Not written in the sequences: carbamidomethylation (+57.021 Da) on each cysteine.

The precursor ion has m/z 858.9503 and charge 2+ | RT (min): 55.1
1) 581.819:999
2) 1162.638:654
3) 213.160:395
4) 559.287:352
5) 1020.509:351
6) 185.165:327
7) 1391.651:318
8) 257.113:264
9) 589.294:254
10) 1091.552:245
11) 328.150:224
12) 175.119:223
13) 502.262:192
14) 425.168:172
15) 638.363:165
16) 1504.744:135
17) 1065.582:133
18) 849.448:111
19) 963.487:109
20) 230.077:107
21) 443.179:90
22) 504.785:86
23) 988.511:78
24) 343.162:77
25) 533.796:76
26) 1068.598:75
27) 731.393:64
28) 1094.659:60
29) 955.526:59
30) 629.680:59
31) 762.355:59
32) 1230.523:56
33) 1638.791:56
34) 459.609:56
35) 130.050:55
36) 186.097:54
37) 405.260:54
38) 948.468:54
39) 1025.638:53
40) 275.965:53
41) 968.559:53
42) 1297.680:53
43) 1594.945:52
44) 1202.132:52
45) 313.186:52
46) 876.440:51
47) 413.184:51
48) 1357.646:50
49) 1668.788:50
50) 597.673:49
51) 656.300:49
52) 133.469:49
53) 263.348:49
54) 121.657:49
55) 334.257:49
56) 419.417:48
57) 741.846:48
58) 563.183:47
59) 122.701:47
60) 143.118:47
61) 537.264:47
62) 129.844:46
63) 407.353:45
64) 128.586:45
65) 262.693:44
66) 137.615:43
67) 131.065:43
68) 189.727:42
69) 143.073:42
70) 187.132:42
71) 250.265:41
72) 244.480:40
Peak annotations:
- 175.119: y1 +R
- 502.262: y4 +PTE
- 589.294: y5 +S
- 849.448: y7 +FI
- 963.487: y8 +N
- 1020.509: y9 +G
- 1091.552: y10 +A
- 1391.651: y13 +N[Deamidated]NA
- 1504.744: y14 +I
- 213.160: b2 +IV
- 185.165: a2
- 328.150: internal PTE
- 343.162: internal IN[Deamidated]N
Sequence: IVIN[Deamidated]NAAGNFISPTER
ID confidence: low
Alternatives: IVINN[Deamidated]AAGNFISPTER (low)
Species: Homo sapiens

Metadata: Sample source (organism): Homo sapiens. Sample details: clinical group: histologically normal; time: adult; material: heart; extract: basic reversed-phase peptide fractionation; method: basic reversed-phase fractionation, LTQ Orbitrap Elite; fraction: 18. Dissociation method: HCD.